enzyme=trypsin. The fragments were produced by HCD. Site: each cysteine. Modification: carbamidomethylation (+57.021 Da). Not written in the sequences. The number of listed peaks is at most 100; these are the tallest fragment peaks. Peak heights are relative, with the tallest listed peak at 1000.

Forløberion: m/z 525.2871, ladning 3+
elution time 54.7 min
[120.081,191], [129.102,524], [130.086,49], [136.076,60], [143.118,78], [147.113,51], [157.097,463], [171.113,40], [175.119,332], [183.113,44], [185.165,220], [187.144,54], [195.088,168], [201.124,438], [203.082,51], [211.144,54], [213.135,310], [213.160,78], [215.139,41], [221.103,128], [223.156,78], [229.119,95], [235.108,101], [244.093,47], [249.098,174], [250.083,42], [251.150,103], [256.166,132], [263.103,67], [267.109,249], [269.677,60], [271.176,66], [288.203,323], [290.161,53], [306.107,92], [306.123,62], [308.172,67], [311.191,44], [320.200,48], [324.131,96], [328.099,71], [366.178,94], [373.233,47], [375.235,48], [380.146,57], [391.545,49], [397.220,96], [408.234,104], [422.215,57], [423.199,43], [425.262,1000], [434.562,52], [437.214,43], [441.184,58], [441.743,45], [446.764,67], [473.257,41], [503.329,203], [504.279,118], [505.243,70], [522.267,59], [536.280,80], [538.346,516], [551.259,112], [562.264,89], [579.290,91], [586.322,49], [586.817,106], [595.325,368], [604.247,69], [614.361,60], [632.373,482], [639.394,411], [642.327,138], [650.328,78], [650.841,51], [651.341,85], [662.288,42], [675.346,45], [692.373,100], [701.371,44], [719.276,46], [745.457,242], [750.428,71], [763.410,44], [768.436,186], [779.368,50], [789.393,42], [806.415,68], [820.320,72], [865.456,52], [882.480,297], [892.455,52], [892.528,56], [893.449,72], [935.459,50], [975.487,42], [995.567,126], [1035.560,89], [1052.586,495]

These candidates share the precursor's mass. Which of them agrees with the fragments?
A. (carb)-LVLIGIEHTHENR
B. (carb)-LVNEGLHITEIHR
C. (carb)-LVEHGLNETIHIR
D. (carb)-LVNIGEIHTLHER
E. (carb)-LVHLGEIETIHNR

C
Match counts for b and y ions: 3 for A, 7 for B, 21 for C, 3 for D and 7 for E.

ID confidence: firm, 99%
Annotated peaks: 175.119 y1+, 288.203 y2+, 425.262 y3+, 213.135 y3++, 538.346 y4+, 269.677 y4++, 639.394 y5+, 320.200 y5++, 768.436 y6+, 882.480 y7+, 441.743 y7++, 995.567 y8+, 1052.586 y9+, 595.325 y10++, 397.220 y10+++, 473.257 y12+++, 157.097 b1+, 256.166 b2+, 522.267 b4+, 579.290 b5+, 692.373 b6+, 806.415 b7+, 935.459 b8+, 271.176 y2-NH3+, 408.234 y3-NH3+, 750.428 y6-H2O+, 865.456 y7-NH3+, 1035.560 y9-NH3+, 586.322 y10-H2O++, 586.817 y10-NH3++, 650.841 y11-H2O++, 789.393 b7-NH3+, 129.102 a1+, 143.118 internal-GL-CO, 171.113 internal-GL, 187.144 internal-TI-CO, 195.088 internal-HG, 201.124 internal-VE-CO, 215.139 internal-TI, 223.156 internal-IH-CO, 229.119 internal-VE, 244.093 internal-NE, 249.098 internal-EH-H2O, 251.150 internal-IH, 267.109 internal-EH, 308.172 internal-HGL, 324.131 internal-EHG, 366.178 internal-VEH, 422.215 internal-HGLN, 423.199 internal-VEHG, 437.214 internal-EHGL